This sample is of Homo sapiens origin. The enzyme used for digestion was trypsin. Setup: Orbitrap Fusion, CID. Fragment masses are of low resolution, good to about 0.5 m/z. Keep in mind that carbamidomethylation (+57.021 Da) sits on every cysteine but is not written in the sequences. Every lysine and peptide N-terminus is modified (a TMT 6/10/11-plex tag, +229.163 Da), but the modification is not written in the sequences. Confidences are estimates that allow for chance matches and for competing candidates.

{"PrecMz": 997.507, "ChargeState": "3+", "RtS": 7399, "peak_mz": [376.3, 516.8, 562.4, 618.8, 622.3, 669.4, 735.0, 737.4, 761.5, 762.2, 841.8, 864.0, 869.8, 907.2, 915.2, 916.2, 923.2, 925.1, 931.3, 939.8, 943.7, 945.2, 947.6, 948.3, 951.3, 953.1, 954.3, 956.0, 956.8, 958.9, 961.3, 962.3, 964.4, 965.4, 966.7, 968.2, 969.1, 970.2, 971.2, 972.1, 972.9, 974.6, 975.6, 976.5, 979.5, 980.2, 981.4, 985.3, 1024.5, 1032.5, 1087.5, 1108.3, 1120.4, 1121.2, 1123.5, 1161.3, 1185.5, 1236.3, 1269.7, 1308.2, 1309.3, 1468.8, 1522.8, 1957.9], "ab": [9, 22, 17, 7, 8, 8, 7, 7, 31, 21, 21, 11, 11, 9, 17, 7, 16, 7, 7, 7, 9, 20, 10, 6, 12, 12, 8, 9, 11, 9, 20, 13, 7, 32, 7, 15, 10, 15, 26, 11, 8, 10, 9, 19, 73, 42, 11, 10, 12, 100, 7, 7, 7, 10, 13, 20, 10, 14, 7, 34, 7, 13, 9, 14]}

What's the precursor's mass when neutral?
The value is 2989.499 Da, the product of (m/z − 1.00728) and 3.

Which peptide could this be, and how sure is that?
HEQLSVAEITNACFEPANQM[+15.9949]VK - 99%

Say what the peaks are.
- 622.3: y3
- 864.0: y5
- 1032.5: y7
- 516.8: y7++
- 1161.3: y8
- 735.0: y10++
- 737.4: b4
- 923.2: b6
- 1123.5: b8
- 562.4: b8++
- 1236.3: b9
- 618.8: b9++
- 669.4: b10++
- 1522.8: b12
- 761.5: b12++
- 841.8: b13++
- 915.2: b14++
- 979.5: b15++
- 1121.2: b18++
- 1185.5: b19++
- 925.1: y14-H2O++
- 971.2: b15-NH3++ or b15-H2O++
- 1308.2: b21++ or y9